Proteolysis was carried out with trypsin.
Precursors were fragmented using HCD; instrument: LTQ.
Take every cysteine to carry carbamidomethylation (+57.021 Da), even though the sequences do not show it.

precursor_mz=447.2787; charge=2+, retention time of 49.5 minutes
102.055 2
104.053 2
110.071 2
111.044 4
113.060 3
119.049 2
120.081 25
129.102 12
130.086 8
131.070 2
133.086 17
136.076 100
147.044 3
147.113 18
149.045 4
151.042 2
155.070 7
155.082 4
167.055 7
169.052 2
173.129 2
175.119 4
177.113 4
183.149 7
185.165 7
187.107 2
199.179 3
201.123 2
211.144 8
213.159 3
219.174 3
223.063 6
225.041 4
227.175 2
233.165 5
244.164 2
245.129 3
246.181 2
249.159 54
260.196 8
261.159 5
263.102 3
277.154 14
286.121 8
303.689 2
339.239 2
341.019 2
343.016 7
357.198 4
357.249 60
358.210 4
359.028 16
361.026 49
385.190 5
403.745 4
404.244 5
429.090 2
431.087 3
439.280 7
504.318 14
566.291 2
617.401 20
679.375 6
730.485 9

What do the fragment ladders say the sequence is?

Given a precursor m/z of 447.2787 and a charge of 2+, the neutral mass equals 892.543 Da.

y ions, from the C-terminus, starting at water plus a proton (19.018):
y1 147.113: +128.095 = K
y2 260.196: +113.083 = L/I
y3 357.249: +97.053 = P
y4 504.318: +147.069 = F
y5 617.401: +113.083 = L/I
y6 730.485: +113.084 = L/I
Last y ion to MH+: 163.07 = Y

Peptide match YLLFPLK; calc. mass 892.542 Da. Caveat: nothing in these steps tells L from I.

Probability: 99%
What each peak is: Imm-F (120.08); y1-H2O (129.10); y1-NH3 (130.09); Imm-Y (136.08); y1 (147.11); int PL-CO (183.15); int LL-CO (199.18); int PL (211.14); int LL (227.18); int LF-CO (233.17); int FP (245.13); a2 (249.16); y2 (260.20); int LF (261.16); b2 (277.15); y3-H2O (339.24); y3 (357.25); int LFP (358.21); y4 (504.32); y5 (617.40); y6 (730.49)